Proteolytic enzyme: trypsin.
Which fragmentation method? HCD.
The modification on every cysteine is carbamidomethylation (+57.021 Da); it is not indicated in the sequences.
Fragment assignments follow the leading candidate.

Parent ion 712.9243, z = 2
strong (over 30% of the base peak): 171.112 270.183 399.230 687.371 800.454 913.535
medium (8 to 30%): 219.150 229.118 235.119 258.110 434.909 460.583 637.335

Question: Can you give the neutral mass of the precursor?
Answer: Using (m/z − 1.00728) × 2, the mass is 1423.834 Da.

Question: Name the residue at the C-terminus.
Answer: Lysine (K)

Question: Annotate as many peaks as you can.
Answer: 687.371 y6, 800.454 y7, 913.535 y8, 270.183 b3, 171.112 b2, 399.230 b4, 229.118 internal VE

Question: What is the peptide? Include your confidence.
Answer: GIVEIIIPSLNEK - confident, 99%

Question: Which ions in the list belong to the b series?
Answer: b2, b3 and b4.

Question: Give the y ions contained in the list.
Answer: y6, y7 and y8.

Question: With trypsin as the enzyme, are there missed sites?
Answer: Count: 0.